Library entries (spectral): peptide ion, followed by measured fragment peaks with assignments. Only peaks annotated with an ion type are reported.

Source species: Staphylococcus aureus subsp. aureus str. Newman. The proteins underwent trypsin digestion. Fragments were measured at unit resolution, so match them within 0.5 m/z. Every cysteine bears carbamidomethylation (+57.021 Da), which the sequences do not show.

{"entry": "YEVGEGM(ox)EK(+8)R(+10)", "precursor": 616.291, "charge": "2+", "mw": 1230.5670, "peak_list": [[185.12,2,"y1"],[265.04,4,"a2"],[292.98,6,"b2"],[321.21,8,"y2"],[470.20,12,"y8 2+"],[606.93,100,"precursor-H2O 2+"],[654.35,6,"y5"],[783.44,2,"y6"],[840.45,8,"y7"],[911.42,3,"b8"],[939.40,7,"y8"]]}
Chance of being right: 0.99

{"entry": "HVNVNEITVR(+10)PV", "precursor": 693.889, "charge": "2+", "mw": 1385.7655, "peak_list": [[209.13,6,"a2"],[237.14,14,"b2"],[333.15,10,"b3-H2O"],[381.25,12,"y3"],[422.32,5,"a4"],[450.24,11,"b4"],[469.34,7,"y8 2+"],[480.26,10,"y4"],[564.34,9,"b5"],[581.32,23,"y5"],[586.97,74,"b10 2+"],[684.60,33,"precursor-H2O 2+"],[788.44,5,"b7-H2O"],[789.39,20,"b7-NH3"],[806.42,10,"b7"],[823.58,8,"y7"],[907.58,5,"b8"],[937.56,41,"y8"],[988.51,5,"b9-H2O"],[1006.61,12,"b9"],[1036.70,16,"y9"],[1150.72,100,"y10"],[1151.67,17,"y10 13C"],[1172.72,6,"b10"],[1249.70,16,"y11"]]}
Chance of being right: 0.99

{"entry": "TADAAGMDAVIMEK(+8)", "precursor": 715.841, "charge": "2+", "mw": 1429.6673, "peak_list": [[284.19,5,"y2"],[288.13,9,"b3"],[341.22,7,"b4-H2O"],[412.30,12,"b5-H2O"],[415.27,12,"y3"],[430.24,14,"b5"],[469.36,6,"b6-H2O"],[528.41,20,"y4"],[529.44,4,"y4 13C"],[600.45,11,"b7-H2O"],[627.46,7,"y5"],[680.55,7,"y6-H2O"],[706.67,65,"precursor-H2O 2+"],[786.45,8,"b9-H2O"],[813.58,29,"y7"],[885.48,7,"b10-H2O"],[903.59,13,"b10"],[944.57,24,"y8"],[1001.61,100,"y9"],[1016.67,14,"b11"],[1072.64,35,"y10"],[1143.76,8,"y11"],[1147.53,6,"b12"],[1276.77,6,"b13"]]}
Chance of being right: 0.99

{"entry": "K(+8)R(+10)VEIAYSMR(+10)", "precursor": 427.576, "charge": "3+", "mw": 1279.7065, "peak_list": [[136.06,6,"immonium Y"],[185.10,17,"y1"],[298.19,56,"y2-H2O"],[322.61,16,"b8 3+ or b5 2+"],[349.26,19,"b6-H2O 2+"],[358.28,17,"b6 2+"],[403.23,58,"y3"],[513.34,15,"b4-H2O"],[566.34,100,"y4"],[567.37,10,"y4 13C"],[572.89,8,"y9 2+"],[626.45,23,"b5-H2O"],[637.37,33,"y5"],[638.43,5,"y5 13C"],[644.50,10,"b5"],[697.51,23,"b6-H2O"],[698.44,3,"b6-H2O 13C"],[715.57,8,"b6"],[750.43,3,"y6"]]}
Chance of being right: 0.99

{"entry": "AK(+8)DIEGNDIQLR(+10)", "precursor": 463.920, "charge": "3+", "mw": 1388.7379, "peak_list": [[298.28,13,"y2"],[426.24,100,"y3 or b8 2+"],[539.38,16,"y4"],[565.36,12,"b5"],[622.41,9,"b6"],[654.39,11,"y5"],[736.45,4,"b7"],[851.46,12,"b8"]]}
Chance of being right: 0.99

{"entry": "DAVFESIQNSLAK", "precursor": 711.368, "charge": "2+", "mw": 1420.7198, "peak_list": [[218.16,5,"y2"],[286.14,17,"b3"],[418.28,12,"y4"],[433.29,11,"b4"],[532.36,38,"y5"],[534.33,8,"a5"],[544.42,9,"b5-H2O"],[562.35,20,"b5"],[568.77,33,"y10 2+"],[618.42,15,"y11 2+"],[649.34,15,"b6"],[660.43,57,"y6"],[744.50,21,"b7-H2O"],[762.46,22,"b7"],[773.54,28,"y7"],[843.51,11,"y8-NH3"],[860.54,100,"y8"],[861.44,11,"y8 13C"],[890.36,11,"b8"],[971.71,5,"y9-H2O"],[972.61,11,"y9-NH3"],[989.61,71,"y9"],[1004.65,15,"b9"],[1091.67,6,"b10"],[1118.65,10,"y10-H2O"],[1136.70,76,"y10"],[1186.69,8,"b11-H2O"],[1204.56,14,"b11"],[1275.74,15,"b12"]]}
Chance of being right: 0.99